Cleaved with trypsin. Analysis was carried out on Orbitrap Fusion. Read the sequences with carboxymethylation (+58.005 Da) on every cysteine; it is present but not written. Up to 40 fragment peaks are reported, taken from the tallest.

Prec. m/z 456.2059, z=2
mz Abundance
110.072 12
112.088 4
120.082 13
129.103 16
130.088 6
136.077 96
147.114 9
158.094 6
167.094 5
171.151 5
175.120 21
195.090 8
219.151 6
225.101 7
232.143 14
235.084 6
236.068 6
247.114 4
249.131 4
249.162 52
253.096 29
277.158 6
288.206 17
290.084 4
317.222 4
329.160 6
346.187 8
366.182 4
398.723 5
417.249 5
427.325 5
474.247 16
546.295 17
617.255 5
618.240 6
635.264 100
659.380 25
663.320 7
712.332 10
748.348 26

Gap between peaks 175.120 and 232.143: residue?
Peak-to-peak difference 57.023; matches glycine (G), residue mass 57.021.

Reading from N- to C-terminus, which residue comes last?
R = arginine.

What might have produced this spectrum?
YLCQNGR
Certainty: high

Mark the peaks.
635.264 is y5, 136.077 is immonium Y, 249.162 is a2, 748.348 is y6, 175.120 is y1, 474.247 is y4, 232.143 is y2, 346.187 is y3, 158.094 is y1-NH3, 618.240 is y5-NH3, 277.158 is b2, 329.160 is y3-NH3, 290.084 is CQ internal, 112.088 is immonium R-NH3
Probable second peptide in the scan: DHIEEIR, charge 2, m/z 456.23; its peaks: 253.096 is b2, 288.206 is y2, 366.182 is b3, 417.249 is y3, 546.295 is y4, 659.380 is y5